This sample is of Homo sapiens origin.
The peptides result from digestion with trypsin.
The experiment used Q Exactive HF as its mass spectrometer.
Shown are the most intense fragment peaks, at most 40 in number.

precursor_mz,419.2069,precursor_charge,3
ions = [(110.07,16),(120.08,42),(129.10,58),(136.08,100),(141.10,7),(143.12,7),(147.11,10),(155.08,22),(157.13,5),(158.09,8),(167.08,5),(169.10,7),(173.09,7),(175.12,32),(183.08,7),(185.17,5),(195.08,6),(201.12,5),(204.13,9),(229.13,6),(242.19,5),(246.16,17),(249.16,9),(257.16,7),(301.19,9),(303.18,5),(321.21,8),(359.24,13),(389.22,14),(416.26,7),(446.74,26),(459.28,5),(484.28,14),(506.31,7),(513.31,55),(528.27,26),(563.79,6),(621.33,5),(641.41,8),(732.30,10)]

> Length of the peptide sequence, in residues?
The peptide has 10 residues.

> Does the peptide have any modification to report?
None.

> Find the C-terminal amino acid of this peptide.
R (arginine).

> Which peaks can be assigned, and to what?
120.08 imm. F
136.08 imm. Y
158.09 y1-NH3
173.09 a2
175.12 y1
183.08 b2-H2O
229.13 y2-NH3
246.16 y2
359.24 y3
389.22 y6++
446.74 y7++
506.31 y4
528.27 y8++
563.79 y9++
732.30 b6-H2O

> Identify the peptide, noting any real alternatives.
EAYDRDFLAR (prob. 0.99)

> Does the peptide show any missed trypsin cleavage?
The chain stayed uncut after R5, which makes 1.

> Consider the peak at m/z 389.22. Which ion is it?
mz=389.22; ion=y6++; description=the last 6 residues (RDFLAR), charge 2+

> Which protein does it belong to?
Alpha-1,3-mannosyl-glycoprotein 2-beta-N-acetylglucosaminyltransferase (MGAT1, P26572), residues 352 to 361.

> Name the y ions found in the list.
y1, y2, y3, y4, y6, y7, y8 and y9.